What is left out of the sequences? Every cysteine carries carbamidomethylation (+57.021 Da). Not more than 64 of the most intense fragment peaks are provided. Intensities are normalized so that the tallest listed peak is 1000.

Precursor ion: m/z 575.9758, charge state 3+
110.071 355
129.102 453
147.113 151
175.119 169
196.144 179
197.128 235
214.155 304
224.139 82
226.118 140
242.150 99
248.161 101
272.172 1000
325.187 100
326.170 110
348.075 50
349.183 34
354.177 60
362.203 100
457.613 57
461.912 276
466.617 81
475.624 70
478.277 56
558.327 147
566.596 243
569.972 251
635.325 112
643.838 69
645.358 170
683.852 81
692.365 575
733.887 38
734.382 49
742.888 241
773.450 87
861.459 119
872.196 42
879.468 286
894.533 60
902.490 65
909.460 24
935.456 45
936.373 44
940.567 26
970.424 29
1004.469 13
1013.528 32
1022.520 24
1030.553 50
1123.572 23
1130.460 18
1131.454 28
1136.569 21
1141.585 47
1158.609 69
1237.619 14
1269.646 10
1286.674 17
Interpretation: QITPQQQEKSPVNTK (99%)
Calculated monoisotopic mass: 1724.9057 Da; Error: -0.1 ppm; Matched intensity: 59%; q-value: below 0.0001; Measured neutral mass: 1724.906 Da
Explained peaks:
110.071 355 "?"
129.102 453 "y1-H2O"
147.113 151 "y1"
175.119 169 "?"
196.144 179 "?"
197.128 235 "internal PV"
214.155 304 "a2"
224.139 82 "b2-H2O"
226.118 140 "internal PQ"
242.150 99 "b2"
248.161 101 "y2"
272.172 1000 "?"
325.187 100 "b3-H2O"
326.170 110 "b3-NH3"
348.075 50 "?"
349.183 34 "?"
354.177 60 "internal PQQ"
362.203 100 "y3"
457.613 57 "?"
461.912 276 "y12^3"
466.617 81 "?"
475.624 70 "?"
478.277 56 "?"
558.327 147 "y5"
566.596 243 "?"
569.972 251 "parent-H2O^3"
635.325 112 "y11-NH3^2"
643.838 69 "y11^2"
645.358 170 "y6"
683.852 81 "y12-NH3^2"
692.365 575 "y12^2"
733.887 38 "y13-H2O^2"
734.382 49 "y13-NH3^2"
742.888 241 "y13^2"
773.450 87 "y7"
861.459 119 "?"
872.196 42 "?"
879.468 286 "?"
894.533 60 "?"
902.490 65 "y8"
909.460 24 "?"
935.456 45 "b8-H2O"
936.373 44 "?"
940.567 26 "?"
970.424 29 "?"
1004.469 13 "?"
1013.528 32 "y9-NH3"
1022.520 24 "?"
1030.553 50 "y9"
1123.572 23 "?"
1130.460 18 "?"
1131.454 28 "?"
1136.569 21 "?"
1141.585 47 "y10-NH3"
1158.609 69 "y10"
1237.619 14 "?"
1269.646 10 "y11-NH3"
1286.674 17 "y11"

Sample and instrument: Species sampled: Homo sapiens. TurboID streptavidin pull-down gel bands; reduction, alkylation, in-gel trypsin digestion. The proteins were cleaved with trypsin. Fragmentation was done with HCD.